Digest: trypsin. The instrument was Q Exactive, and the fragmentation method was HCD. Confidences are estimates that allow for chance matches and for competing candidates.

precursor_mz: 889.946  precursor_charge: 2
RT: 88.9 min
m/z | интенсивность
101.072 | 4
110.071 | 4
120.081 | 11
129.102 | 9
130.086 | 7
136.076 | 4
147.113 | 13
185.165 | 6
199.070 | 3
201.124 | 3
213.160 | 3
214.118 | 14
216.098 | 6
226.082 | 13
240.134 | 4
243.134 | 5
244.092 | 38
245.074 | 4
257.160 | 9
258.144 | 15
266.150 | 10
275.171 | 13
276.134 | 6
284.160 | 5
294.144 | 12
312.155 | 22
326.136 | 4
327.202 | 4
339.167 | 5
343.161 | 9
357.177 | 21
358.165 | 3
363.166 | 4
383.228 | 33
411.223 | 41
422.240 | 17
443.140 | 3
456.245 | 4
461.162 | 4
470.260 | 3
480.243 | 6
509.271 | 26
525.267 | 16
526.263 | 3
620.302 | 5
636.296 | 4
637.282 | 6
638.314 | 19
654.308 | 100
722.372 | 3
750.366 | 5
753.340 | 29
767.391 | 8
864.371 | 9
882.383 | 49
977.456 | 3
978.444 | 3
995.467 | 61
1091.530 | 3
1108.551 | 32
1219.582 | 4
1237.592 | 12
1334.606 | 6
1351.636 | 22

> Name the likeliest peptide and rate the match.
QSLVNELLEDESFQK
Est. probability: 99%
Alternatives: -

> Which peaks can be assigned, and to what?
101.072 [a1]; 120.081 [F immonium]; 129.102 [y1-H2O]; 130.086 [y1-NH3]; 147.113 [y1]; 185.165 [internal-LV-CO]; 199.070 [b2-NH3]; 201.124 [internal-SL]; 213.160 [internal-LV]; 214.118 [internal-VN]; 216.098 [b2]; 226.082 [internal-NE-H2O]; 243.134 [internal-EL]; 244.092 [internal-NE]; 245.074 [internal-ED]; 257.160 [y2-H2O]; 258.144 [y2-NH3]; 275.171 [y2]; 276.134 [internal-FQ]; 312.155 [b3-NH3]; 327.202 [internal-LVN]; 339.167 [internal-NEL-H2O]; 343.161 [internal-VNE]; 357.177 [internal-NEL]; 363.166 [internal-SFQ]; 411.223 [b4-NH3]; 422.240 [y3]; 456.245 [internal-LVNE]; 470.260 [internal-NELL]; 509.271 [y4]; 525.267 [b5-NH3]; 620.302 [y5-H2O]; 638.314 [y5]; 654.308 [b6-NH3]; 753.340 [y6]; 767.391 [b7-NH3]; 864.371 [y7-H2O]; 882.383 [y7]; 977.456 [y8-H2O]; 978.444 [y8-NH3]; 995.467 [y8]; 1091.530 [y9-NH3]; 1108.551 [y9]; 1219.582 [y10-H2O]; 1237.592 [y10]; 1334.606 [y11-NH3]; 1351.636 [y11]

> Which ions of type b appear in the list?
b2.

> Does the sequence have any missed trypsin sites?
There are none.

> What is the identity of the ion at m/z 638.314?
m/z: 638.314 | Ion: y5 | Description: the last 5 residues (ESFQK), charge 1+